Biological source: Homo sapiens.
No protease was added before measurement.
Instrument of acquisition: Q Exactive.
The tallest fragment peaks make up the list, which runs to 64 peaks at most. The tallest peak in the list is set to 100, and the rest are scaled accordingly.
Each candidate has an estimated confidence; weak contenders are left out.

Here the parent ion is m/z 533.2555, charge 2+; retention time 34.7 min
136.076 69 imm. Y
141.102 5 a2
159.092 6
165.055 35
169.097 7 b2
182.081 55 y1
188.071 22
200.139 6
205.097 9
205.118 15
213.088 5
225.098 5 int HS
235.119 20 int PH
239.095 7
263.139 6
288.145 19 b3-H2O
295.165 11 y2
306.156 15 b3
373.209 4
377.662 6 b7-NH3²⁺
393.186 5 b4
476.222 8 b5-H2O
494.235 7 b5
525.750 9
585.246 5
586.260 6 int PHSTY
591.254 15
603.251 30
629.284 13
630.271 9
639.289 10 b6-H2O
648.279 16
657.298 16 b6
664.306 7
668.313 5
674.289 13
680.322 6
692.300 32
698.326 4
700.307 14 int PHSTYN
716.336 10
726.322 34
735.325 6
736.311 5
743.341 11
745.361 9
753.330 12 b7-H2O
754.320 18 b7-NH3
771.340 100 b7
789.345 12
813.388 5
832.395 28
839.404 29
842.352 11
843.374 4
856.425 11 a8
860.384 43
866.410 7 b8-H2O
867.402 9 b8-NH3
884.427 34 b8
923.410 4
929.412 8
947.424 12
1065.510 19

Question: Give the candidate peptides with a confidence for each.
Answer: APHSTYNLY (high)